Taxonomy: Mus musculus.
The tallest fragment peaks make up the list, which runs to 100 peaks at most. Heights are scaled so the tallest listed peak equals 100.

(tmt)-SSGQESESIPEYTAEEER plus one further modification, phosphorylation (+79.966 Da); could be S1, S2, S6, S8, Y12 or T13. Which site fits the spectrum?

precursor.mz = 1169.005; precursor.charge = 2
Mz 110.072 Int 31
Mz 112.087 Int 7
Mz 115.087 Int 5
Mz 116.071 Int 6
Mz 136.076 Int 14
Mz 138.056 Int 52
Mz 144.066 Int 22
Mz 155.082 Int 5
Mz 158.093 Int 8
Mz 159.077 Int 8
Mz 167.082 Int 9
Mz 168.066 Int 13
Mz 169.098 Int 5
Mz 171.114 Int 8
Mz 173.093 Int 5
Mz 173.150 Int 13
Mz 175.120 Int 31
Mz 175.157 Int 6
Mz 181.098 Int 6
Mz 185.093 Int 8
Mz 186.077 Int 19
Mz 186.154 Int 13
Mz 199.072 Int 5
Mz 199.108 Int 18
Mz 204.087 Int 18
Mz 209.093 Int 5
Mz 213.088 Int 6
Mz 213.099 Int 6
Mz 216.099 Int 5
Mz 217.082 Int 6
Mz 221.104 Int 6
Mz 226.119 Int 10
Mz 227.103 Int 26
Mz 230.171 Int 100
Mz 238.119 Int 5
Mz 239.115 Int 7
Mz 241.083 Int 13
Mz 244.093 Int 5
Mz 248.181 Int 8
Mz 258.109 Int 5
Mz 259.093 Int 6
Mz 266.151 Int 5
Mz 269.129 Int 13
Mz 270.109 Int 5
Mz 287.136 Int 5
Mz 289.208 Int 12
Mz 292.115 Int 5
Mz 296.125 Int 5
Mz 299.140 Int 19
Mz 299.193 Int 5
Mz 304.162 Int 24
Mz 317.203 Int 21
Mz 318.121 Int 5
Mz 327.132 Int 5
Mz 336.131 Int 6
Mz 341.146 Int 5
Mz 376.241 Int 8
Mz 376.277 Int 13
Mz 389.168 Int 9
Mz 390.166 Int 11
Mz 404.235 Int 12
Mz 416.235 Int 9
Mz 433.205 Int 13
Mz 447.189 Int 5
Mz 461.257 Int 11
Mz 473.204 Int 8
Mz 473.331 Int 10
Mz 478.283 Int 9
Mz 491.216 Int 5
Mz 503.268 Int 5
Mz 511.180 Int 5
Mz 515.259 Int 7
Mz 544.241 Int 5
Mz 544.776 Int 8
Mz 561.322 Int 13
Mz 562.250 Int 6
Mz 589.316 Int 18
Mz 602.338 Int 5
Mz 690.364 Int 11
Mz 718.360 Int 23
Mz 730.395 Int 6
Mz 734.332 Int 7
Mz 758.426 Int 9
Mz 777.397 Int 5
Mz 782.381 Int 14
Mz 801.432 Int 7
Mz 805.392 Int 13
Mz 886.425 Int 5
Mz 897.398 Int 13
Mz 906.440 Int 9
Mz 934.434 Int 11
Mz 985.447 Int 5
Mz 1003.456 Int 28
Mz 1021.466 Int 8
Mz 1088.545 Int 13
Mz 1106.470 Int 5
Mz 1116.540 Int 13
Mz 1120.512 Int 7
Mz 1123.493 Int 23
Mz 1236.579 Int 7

A fit to b6 at 805.392 and b7 at 934.434 is obtained with S8 and not with S6. On the basis of y7 at 897.398, y9 at 1123.493 and y10 at 1236.579, the site that fits is S8, not Y12. ion(s): y6 at 734.332, y7 at 897.398 and y9 at 1123.493 | fits: S8 | does not fit: T13. Site = S8; peptide = (tmt)-SSGQESES(ph)IPEYTAEEER.

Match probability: 98%
Fragment assignments:
112.09 Imm-R-NH3
136.08 Imm-Y
158.09 y1-NH3
175.12 y1
230.17 cleaved tag
287.14 y2-NH3
289.21 a1
304.16 y2
317.20 b1
376.24 a2
390.17 internal PEY
404.24 b2
433.21 y3
461.26 b3
491.22 internal PEYT
544.24 y4-H2O
561.32 a4
562.25 y4
589.32 b4
690.36 a5
718.36 b5
734.33 y6
777.40 a6
805.39 b6
897.40 y7
906.44 a7
934.43 b7
1003.46 b8-H3PO4
1106.47 y9-NH3
1116.54 b9-H3PO4
1123.49 y9
1236.58 y10